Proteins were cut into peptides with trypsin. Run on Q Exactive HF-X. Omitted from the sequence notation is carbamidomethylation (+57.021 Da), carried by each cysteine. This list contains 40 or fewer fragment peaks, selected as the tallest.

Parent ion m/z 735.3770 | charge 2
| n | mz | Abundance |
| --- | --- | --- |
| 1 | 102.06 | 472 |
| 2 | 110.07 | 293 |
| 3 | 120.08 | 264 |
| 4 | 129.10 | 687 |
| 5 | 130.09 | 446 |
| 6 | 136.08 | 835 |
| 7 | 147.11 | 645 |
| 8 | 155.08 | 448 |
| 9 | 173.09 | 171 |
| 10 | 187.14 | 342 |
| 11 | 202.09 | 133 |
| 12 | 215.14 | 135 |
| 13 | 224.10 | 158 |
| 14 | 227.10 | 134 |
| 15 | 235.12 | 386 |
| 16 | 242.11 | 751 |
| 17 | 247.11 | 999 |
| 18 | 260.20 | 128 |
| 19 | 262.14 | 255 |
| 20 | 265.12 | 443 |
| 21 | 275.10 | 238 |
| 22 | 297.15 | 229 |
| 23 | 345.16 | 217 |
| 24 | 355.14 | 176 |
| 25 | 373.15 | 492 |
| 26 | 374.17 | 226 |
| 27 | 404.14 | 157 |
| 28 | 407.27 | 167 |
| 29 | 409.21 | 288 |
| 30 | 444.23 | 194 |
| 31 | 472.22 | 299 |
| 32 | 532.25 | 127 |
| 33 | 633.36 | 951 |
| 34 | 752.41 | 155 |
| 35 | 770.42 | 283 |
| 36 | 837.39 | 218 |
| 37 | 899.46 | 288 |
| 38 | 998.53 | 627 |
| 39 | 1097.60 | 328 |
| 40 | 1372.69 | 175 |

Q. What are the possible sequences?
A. {"PGSMVVEHPEFLK": "confident"}

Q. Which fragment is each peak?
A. {"147.11": "y1", "260.20": "y2", "407.27": "y3", "633.36": "y5", "770.42": "y6", "899.46": "y7", "998.53": "y8", "1097.60": "y9", "1372.69": "y12", "155.08": "b2", "242.11": "b3", "373.15": "b4", "472.22": "b5", "837.39": "b8", "532.25": "b10++", "129.10": "y1-H2O", "130.09": "y1-NH3", "752.41": "y6-H2O", "224.10": "b3-H2O", "355.14": "b4-H2O", "345.16": "a4", "444.23": "a5", "227.10": "int(PE)", "235.12": "int(HP)", "374.17": "int(PEF)", "102.06": "immonium E", "110.07": "immonium H", "120.08": "immonium F"}

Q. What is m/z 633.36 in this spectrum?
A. Peak m/z 633.36 -> y5: the last 5 residues (PEFLK), charge 1+.